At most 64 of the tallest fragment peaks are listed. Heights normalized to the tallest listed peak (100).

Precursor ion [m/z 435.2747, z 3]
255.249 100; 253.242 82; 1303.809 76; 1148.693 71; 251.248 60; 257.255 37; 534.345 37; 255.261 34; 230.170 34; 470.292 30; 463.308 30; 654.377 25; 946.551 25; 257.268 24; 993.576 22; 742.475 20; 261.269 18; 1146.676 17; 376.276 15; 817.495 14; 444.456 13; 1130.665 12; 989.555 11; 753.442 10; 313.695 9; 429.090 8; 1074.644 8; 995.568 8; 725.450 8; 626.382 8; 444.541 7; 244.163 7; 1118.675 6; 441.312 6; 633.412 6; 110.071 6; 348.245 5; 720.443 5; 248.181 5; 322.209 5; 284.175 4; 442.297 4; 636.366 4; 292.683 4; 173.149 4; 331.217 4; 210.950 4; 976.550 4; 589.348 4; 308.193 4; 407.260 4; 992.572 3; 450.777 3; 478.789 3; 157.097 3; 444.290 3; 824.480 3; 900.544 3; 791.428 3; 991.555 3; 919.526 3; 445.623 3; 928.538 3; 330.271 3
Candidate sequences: {"[TMT6plex]-TRPSVASK[TMT6plex]": 0.99}
Modifications: a TMT 6/10/11-plex tag on the N-terminus and a TMT 6/10/11-plex tag on K8
Molecular formula: C51[13C]8H104N14[15N]2O16
Precursor mass error: -0.2 ppm
Share of listed intensity explained: 31%
Bond coverage: 7 of 7
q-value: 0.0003
Protein: Ornithine aminotransferase (A0A3Q2EC45)
Order not shown by the fragments: none
Ion assignments: 230.170 (whole tag), 244.163 (b2++), 284.175 (b3-NH3++), 331.217 (b1), 376.276 (y1), 463.308 (y2), 470.292 (b2-NH3), 478.789 (y7-NH3++), 534.345 (y3), 633.412 (y4), 654.377 (b4-NH3), 720.443 (y5), 753.442 (b5-NH3), 817.495 (y6), 824.480 (b6-NH3), 900.544 (a7), 928.538 (b7), 1303.809 (parent)

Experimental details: The sample analysed here came from Cyprinodon variegatus. Sample conditions: run type: fraction series; material: liver; sex: male; TMT mix: 5 ethinyl estradiol 100 ng/L pools and 5 solvent control (DMSO) pools; time: 7 days exposure. Protein digestion was performed with trypsin. Acquired on LTQ Orbitrap Elite.